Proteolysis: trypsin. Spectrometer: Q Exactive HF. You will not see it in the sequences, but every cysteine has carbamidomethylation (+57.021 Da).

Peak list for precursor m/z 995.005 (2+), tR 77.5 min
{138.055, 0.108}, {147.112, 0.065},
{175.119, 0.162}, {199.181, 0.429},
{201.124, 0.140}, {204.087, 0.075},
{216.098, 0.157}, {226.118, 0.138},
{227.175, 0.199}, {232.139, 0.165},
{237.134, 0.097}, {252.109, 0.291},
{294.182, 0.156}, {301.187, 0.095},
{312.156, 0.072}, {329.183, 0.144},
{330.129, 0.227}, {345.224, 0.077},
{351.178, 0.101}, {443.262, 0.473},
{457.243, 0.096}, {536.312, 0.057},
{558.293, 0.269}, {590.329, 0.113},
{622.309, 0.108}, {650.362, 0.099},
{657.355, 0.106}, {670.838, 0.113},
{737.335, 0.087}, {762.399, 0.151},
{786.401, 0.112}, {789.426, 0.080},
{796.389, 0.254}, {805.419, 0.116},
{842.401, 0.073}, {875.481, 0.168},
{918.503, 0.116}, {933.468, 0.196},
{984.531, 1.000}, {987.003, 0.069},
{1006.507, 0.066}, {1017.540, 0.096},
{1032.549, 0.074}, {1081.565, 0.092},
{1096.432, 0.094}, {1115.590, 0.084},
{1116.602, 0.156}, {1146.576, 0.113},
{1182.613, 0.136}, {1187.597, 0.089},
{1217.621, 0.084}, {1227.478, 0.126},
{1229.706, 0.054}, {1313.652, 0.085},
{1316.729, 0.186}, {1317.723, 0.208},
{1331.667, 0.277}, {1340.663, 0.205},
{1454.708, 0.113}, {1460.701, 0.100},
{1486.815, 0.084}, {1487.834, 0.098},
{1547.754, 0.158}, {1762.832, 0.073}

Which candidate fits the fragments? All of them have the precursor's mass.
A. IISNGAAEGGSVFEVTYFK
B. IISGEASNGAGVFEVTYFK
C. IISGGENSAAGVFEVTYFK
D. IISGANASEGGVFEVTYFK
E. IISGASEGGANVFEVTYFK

IISGASEGGANVFEVTYFK, option E. Tally of matched b and y ions: 10 for A, 12 for B, 10 for C, 12 for D and 15 for E.

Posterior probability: 99%
Fragment assignments: 199.181 [a2], 1331.667 [y12], 558.293 [y4], 227.175 [b2], 933.468 [y7], 1547.754 [y14], 216.098 [int SGA], 294.182 [y2], 329.183 [int ISGA], 1146.576 [y9], 786.401 [y6], 657.355 [y5], 1460.701 [y13], 457.243 [y3], 1313.652 [y12-H2O], 1217.621 [y10], 1032.549 [y8], 1762.832 [y17], 147.112 [y1]